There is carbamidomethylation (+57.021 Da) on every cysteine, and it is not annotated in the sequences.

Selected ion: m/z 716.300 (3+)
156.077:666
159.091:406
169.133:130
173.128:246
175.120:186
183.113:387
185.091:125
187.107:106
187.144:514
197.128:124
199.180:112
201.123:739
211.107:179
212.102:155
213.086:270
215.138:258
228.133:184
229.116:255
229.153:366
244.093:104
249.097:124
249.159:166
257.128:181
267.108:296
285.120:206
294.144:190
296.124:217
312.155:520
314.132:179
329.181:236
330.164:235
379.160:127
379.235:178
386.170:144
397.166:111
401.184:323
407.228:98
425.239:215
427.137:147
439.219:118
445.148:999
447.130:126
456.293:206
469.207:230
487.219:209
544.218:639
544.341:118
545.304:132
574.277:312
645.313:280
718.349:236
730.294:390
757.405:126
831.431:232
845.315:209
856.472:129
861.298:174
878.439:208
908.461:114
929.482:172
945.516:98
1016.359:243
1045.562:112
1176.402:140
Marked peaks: y1 (156.077); y2 (285.120); y3 (445.148); y4 (544.218); y5 (730.294); y6 (845.315); y9 (1176.402); b2 (229.116); b3 (330.164); y2-H2O (267.108); y3-H2O (427.137); b2-H2O (211.107); b3-H2O (312.155); b4-H2O (425.239); a2 (201.123); int PD-CO (185.091); int TI-CO (187.144); int TI-H2O (197.128); int NP (212.102); int PD (213.086); int TI (215.138); int IN (228.133); int PDT-H2O (296.124); int PDT (314.132); int TIN (329.181); int CGND (447.130); immonium W (159.091)
Candidate: EVTINPDTTCGNDWVCEH
Confidence: 99%
Chemical formula: C88H131N25O34S2
Calculated monoisotopic mass: 2145.8732 Da
Intensity explained: 56%
Backbone bonds with an ion: 9 of 17
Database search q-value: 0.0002
Neutral mass: 2145.878 Da
Peptide ends: one end was not made by the enzyme
Order not fixed by the main ion series: E1-V2, I4-T9, C10-N12

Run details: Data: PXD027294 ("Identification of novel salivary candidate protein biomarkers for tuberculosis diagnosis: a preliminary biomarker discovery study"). Species sampled: Homo sapiens. The sample: material: saliva. The protein sample was treated with trypsin for digestion. Acquisition: HCD on Q Exactive.